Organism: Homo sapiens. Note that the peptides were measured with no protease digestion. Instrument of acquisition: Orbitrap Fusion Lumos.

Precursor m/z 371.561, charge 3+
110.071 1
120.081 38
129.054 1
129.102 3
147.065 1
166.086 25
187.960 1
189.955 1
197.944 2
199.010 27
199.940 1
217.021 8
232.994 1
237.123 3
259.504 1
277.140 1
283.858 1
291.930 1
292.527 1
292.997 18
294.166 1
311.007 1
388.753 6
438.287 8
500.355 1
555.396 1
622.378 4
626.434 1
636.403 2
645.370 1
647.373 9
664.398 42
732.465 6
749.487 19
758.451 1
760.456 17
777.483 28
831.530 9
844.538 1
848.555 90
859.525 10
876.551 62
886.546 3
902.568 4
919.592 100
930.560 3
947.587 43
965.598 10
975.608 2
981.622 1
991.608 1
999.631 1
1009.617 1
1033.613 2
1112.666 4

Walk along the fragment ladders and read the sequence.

Precursor at m/z 371.561 and 3+, hence neutral mass 1111.661 Da.

Reading the y ions from the C-terminus, with water plus a proton (19.018) as the start:
y1 166.086: +147.068 = F
y2 237.123: +71.037 = A
y(n) 975.608: +738.485 = an unassigned stretch
The whole peptide (MH+) lies 137.06 above the last y ion, matching H

From the N-terminus, the b series, with one proton (1.007) as its origin:
b2 294.166: +293.159 = a gap consistent with H + R
b(n) 664.398: +370.232 = an unassigned stretch
b(n) 777.483: +113.085 = L/I
b(n) 876.551: +99.068 = V
b(n) 947.587: +71.036 = A
From the final b ion to the whole peptide (MH+ minus water): 147.07 = F

Between the cleavages of b 294.166 and y 975.608, by the precursor mass: 156.10 = R

These singly charged ions give only part of the sequence: HR<gap 370.232>LVAF. Each L may be isoleucine.

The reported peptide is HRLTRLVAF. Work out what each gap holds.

LTR accounts for the 370.232 gap (calc. 370.233).
Its calculated mass is 1111.661 Da, and the precursor gives 1111.661.

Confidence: firm
Assignments: 919.592 a8+, 848.555 a7+, 876.551 b7+, 947.587 b8+, 664.398 b5+, 120.081 imm F, 777.483 b6+, 166.086 y1+, 749.487 a6+, 760.456 b6-NH3+, 859.525 b7-NH3+, 647.373 b5-NH3+, 1112.666 p+, 237.123 y2+, 930.560 b8-NH3+, 975.608 y8+, 636.403 a5+, 294.166 b2+, 277.140 b2-NH3+, 110.071 imm H
Apparently also in the isolation window: NLKLKLHTF [z=3] - 645.370 y5+, 758.451 y6+, 886.546 y7+, 999.631 y8+